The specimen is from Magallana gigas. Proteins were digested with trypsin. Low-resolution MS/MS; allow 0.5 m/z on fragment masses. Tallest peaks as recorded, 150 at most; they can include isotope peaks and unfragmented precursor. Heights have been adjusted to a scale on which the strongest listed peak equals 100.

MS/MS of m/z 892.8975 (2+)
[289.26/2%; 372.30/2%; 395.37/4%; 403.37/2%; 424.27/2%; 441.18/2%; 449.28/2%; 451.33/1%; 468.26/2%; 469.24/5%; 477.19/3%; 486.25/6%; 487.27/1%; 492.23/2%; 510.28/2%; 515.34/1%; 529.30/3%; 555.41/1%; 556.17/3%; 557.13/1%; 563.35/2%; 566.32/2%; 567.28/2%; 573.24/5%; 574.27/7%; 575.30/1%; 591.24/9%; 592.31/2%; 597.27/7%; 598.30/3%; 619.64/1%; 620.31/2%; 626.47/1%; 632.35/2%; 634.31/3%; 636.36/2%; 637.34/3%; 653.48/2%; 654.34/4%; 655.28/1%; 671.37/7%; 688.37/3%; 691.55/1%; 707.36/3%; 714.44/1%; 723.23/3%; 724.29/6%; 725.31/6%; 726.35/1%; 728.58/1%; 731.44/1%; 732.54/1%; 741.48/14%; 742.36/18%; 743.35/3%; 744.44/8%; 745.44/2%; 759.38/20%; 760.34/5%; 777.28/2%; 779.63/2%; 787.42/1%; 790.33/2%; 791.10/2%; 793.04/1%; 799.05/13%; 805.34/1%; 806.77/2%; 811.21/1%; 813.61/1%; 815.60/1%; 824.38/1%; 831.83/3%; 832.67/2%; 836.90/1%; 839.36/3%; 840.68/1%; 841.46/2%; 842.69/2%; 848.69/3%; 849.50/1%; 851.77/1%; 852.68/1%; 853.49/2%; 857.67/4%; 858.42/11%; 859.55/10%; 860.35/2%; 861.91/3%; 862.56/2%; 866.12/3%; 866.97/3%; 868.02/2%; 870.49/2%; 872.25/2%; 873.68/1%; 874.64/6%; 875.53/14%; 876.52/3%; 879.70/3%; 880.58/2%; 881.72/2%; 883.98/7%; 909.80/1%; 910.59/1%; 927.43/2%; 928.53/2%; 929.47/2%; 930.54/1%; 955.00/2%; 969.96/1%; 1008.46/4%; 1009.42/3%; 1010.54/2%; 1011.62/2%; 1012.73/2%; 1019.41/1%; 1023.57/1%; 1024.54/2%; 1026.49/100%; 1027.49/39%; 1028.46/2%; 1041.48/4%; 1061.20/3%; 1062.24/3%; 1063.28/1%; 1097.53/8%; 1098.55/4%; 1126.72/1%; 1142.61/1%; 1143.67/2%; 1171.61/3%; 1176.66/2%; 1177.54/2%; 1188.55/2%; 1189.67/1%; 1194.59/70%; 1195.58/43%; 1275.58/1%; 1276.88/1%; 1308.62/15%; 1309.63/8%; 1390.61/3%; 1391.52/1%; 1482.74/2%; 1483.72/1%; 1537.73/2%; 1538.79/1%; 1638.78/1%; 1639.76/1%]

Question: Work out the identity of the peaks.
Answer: {"395.37": "y3", "449.28": "a4", "477.19": "b4", "510.28": "y4", "573.24": "b5-H2O", "574.27": "b5-NH3", "575.30": "b5-NH3 iso1", "591.24": "b5", "592.31": "b5 iso1", "597.27": "y5", "598.30": "y5 iso1", "671.37": "b6-NH3", "688.37": "b6", "744.44": "y6", "745.44": "y6 iso1", "759.38": "b7", "760.34": "b7 iso1", "799.05": "y14++", "839.36": "b8-NH3", "858.42": "y7", "883.98": "p-H2O++", "927.43": "b9", "928.53": "b9 iso1", "929.47": "y8", "930.54": "y8 iso1", "1008.46": "y9-H2O", "1026.49": "y9", "1027.49": "y9 iso1", "1041.48": "b10", "1097.53": "y10", "1098.55": "y10 iso1", "1188.55": "b11", "1189.67": "b11 iso1", "1194.59": "y11", "1195.58": "y11 iso1", "1308.62": "y12", "1309.63": "y12 iso1", "1390.61": "b13", "1391.52": "b13 iso1"}

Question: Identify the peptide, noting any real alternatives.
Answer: {"TSNC[+71.0371]NPAPANFSDFTK": "90%"}

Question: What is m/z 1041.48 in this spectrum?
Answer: The annotation at m/z 1041.48 is b10, which stands for the first 10 residues (TSNCNPAPAN), charge 1+.

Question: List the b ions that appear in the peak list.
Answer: b4, b5, b6, b7, b9, b10, b11 and b13.